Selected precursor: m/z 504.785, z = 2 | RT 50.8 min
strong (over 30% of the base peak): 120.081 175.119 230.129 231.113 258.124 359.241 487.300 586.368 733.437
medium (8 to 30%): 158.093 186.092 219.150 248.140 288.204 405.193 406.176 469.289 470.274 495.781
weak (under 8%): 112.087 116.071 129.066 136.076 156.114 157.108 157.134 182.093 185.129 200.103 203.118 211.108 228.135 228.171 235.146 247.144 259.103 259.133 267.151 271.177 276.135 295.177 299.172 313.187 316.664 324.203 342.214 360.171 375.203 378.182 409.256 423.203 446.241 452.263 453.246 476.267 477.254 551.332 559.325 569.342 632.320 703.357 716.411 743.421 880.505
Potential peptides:
  QFFVQALR, very strong, 99%
Molecular formula: C48H73N13O11
Protein's organism: Homo sapiens
Precursor neutral mass: 1007.555 Da
Interpreted peaks:
175.119	y1
288.204	y2
359.241	y3
487.300	y4
586.368	y5
733.437	y6
880.505	y7
276.135	b2
423.203	b3
157.108	y1-H2O
158.093	y1-NH3
271.177	y2-NH3
342.214	y3-NH3
469.289	y4-H2O
470.274	y4-NH3
569.342	y5-NH3
716.411	y6-NH3
258.124	b2-H2O
405.193	b3-H2O
406.176	b3-NH3
632.320	b5-H2O
703.357	b6-H2O
248.140	a2
495.781	p-H2O^2
157.134	internal AL-CO
185.129	internal AL
200.103	internal QA
219.150	internal FV-CO
228.135	internal VQ
247.144	internal FV
299.172	internal VQA
313.187	internal QAL
375.203	internal FVQ
446.241	internal FVQA
112.087	imm. R-NH3
120.081	imm. F

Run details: Sample: Homo sapiens. Acquired with HCD fragmentation.